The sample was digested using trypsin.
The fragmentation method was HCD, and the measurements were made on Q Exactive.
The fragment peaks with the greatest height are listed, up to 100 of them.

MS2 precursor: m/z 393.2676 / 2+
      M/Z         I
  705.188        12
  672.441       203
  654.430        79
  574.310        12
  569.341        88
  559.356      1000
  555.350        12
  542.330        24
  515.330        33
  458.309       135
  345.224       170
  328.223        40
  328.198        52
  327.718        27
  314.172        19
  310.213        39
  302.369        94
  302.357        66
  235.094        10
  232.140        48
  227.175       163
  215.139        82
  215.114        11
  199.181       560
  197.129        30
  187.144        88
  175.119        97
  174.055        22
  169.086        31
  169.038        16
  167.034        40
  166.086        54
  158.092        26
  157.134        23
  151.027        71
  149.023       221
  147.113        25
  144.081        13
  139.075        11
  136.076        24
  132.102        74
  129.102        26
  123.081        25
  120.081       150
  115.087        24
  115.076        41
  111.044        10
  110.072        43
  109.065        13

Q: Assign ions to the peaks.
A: 175.12 is y1 | 232.14 is y2 | 345.22 is y3 | 458.31 is y4 | 559.36 is y5 | 672.44 is y6 | 227.18 is b2 | 328.22 is b3 | 158.09 is y1-NH3 | 215.11 is y2-NH3 | 328.20 is y3-NH3 | 542.33 is y5-NH3 | 654.43 is y6-H2O | 327.72 is y6-H2O(2+) | 310.21 is b3-H2O | 199.18 is a2 | 187.14 is internal LT-CO | 197.13 is internal LT-H2O | 215.14 is internal LT

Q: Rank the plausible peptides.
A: ILTILGR
Posterior probability: 99%

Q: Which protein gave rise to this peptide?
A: LigA, interaptin (I8Y58_000637, A0AAN5KPE6), residues 141 to 147; the same sequence is also encoded elsewhere (other genes: 5).

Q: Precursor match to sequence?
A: Since the calculated m/z is 393.2658, the error works out to +4.5 ppm.

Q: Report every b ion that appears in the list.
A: b2 and b3.

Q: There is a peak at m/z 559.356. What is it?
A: m/z 559.356 is assigned as y5, that is, the last 5 residues (TILGR), charge 1+.